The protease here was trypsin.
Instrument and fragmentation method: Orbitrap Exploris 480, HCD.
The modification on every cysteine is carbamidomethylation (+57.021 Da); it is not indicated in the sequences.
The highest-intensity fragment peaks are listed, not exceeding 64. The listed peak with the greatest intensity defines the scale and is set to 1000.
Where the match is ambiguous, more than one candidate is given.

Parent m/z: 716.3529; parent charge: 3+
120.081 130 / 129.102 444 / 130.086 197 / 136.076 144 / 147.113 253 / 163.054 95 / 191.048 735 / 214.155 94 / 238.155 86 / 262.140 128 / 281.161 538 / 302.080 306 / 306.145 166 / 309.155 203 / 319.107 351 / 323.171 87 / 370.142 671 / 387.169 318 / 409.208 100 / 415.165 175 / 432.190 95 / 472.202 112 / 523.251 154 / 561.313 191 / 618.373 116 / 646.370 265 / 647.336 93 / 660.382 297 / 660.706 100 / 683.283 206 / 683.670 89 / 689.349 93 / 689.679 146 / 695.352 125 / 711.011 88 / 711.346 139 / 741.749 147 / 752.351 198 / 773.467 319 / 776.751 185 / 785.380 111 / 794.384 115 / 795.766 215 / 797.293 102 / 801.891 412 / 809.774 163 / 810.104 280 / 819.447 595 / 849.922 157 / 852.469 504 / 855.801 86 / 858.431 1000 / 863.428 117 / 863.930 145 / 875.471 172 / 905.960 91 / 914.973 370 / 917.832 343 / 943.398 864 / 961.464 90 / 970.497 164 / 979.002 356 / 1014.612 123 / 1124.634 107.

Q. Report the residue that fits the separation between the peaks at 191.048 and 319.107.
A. Between the peaks lies a gap of 128.059, matching glutamine (Q), for which the residue mass is 128.059.

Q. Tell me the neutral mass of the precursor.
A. A neutral mass of 2146.037 Da follows from (m/z − 1.00728) × 3.

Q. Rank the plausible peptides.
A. (+43.01)-M(+15.99)QILVERFKPYCNFDK, 90%

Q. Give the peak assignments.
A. y1 +K 147.113; y2 +D 262.140; y3 +F 409.208; y4 +N 523.251; y5 +C 683.283; y7 +PY 943.398; y7++ 472.202; y11++ 752.351; y12++ +V 801.891; y13++ +L 858.431; y14++ +I 914.973; y15++ +Q 979.002; b1 +(+43.01)-M(+15.99) 191.048; b2 +Q 319.107; b3 +I 432.190; y1-H2O 129.102; y1-NH3 130.086; y13-NH3++ 849.922; y14-H2O++ 905.960; y15-NH3++ 970.497; b2-NH3 302.080; b3-NH3 415.165; a1 163.054; int(ERFK) 561.313; int(PYCNFD) 797.293; imm(F) 120.081; imm(Y) 136.076

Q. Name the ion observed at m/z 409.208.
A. That peak, m/z 409.208, is y3: the last 3 residues (FDK), charge 1+.

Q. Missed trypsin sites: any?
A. missed=1; after R7.

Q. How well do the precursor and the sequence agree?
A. +1.4 ppm, based on a calculated m/z of 716.3519.

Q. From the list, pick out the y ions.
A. y1, y2, y3, y4, y5, y7, y11, y12, y13, y14 and y15.